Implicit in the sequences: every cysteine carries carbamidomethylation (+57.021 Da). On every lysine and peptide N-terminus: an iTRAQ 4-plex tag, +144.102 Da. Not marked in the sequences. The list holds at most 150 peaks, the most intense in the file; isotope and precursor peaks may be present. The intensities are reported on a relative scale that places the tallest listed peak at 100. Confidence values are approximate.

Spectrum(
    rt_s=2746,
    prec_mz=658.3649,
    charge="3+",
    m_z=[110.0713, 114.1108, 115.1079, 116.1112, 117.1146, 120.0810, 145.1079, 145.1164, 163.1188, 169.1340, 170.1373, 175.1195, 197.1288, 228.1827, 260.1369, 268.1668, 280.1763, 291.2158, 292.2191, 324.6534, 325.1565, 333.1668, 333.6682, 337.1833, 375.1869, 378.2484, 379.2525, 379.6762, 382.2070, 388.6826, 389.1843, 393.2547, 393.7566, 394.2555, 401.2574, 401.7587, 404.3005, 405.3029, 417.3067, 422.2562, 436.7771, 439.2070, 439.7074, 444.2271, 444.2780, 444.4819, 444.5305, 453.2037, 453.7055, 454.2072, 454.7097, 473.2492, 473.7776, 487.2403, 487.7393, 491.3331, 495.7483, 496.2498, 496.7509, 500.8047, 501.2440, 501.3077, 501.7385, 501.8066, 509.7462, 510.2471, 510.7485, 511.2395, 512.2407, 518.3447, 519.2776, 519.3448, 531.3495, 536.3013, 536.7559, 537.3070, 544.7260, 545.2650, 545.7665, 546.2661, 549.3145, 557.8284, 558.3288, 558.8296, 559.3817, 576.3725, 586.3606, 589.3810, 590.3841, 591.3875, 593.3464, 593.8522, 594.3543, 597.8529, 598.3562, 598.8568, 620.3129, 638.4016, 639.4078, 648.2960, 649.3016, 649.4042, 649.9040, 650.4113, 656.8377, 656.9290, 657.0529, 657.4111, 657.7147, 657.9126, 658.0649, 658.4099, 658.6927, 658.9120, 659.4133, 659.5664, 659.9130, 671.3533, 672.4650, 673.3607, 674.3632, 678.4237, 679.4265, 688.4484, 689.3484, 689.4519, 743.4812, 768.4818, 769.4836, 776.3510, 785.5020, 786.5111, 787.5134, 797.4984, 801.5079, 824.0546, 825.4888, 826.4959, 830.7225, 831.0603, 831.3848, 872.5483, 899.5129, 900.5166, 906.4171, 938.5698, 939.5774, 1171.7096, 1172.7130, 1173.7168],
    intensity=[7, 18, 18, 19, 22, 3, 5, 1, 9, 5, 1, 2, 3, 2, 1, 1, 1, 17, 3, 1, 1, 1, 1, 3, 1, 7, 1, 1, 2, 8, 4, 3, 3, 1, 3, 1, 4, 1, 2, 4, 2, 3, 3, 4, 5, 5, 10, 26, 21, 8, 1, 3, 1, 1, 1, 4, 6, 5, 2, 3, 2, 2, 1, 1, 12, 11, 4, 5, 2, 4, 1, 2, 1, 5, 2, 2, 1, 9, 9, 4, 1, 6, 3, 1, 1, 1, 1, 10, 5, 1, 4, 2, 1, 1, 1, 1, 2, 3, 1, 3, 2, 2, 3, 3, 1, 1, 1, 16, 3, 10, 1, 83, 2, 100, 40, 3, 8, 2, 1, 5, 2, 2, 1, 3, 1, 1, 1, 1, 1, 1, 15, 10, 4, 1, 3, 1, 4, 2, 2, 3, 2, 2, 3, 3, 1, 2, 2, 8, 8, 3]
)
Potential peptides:
#1 NHDHQEIAVPVANLK | confident, 99%
Modifications: only the fixed ones | Molecular formula: C81[13C]6H141N25[15N]2O25 | Calculated mass: 1972.0734 Da | Precursor mass error: -0.3 ppm | Protein match: Nucleoplasmin-3 (NPM3, O75607) | Position in protein: 88-102 | Observed mass: 1972.073 Da
Matched peaks: 453.2037 = b6²⁺, 117.1146 = tag reporter, 453.7055 = b6²⁺ isotope, 116.1112 = tag reporter, 115.1079 = tag reporter, 114.1108 = tag reporter, 291.2158 = y1, 785.5020 = y6, 509.7462 = b7²⁺, 510.2471 = b7²⁺ isotope, 589.3810 = y4, 786.5111 = y6 isotope, 545.7665 = b8²⁺ isotope, 545.2650 = b8²⁺, 454.2072 = b6²⁺ 2nd isotope, 388.6826 = b5²⁺, 110.0713 = imm(H), 169.1340 = int. VP-CO, 590.3841 = y4 isotope, 145.1079 = tag ion, 511.2395 = b3, 510.7485 = b7²⁺ 2nd isotope, 518.3447 = y3, 404.3005 = y2, 787.5134 = y6 2nd isotope, 546.2661 = b8²⁺ 2nd isotope, 389.1843 = b5²⁺ isotope, 197.1288 = int. VP, 393.2547 = y6²⁺, 393.7566 = y6²⁺ isotope, 648.2960 = b4, 688.4484 = y5, 292.2191 = y1 isotope, 620.3129 = a4, 519.3448 = y3 isotope, 536.7559 = b8-NH3²⁺, 649.3016 = b4 isotope, 512.2407 = b3 isotope, 382.2070 = int. PVAN, 689.4519 = y5 isotope, 268.1668 = int. AVP, 768.4818 = y6-NH3, 776.3510 = b5, 591.3875 = y4 2nd isotope, 324.6534 = b4²⁺, 454.7097 = b6²⁺ 3rd isotope, 769.4836 = y6-NH3 isotope, 405.3029 = y2 isotope, 170.1373 = int. VP-CO isotope, 325.1565 = b4²⁺ isotope, 379.6762 = b5-H2O²⁺, 394.2555 = y6²⁺ 2nd isotope
Probable second peptide in the scan: KAALEAQNALHNMK [z=3] - 422.2562 = y2, 536.3013 = y3, 559.3817 = b3, 672.4650 = b4, 673.3607 = y4, 801.5079 = b5, 872.5483 = b6

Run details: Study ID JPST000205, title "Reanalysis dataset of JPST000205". Sample organism: Homo sapiens. Sample conditions: strain: HCT116; material: cells; health: colorectal cancer; itraq mix: metastatic clone (116, 117) vs non-metastatic parent clone (114, 115). Proteolysis was carried out with trypsin. Instrument of acquisition: LTQ Orbitrap Velos.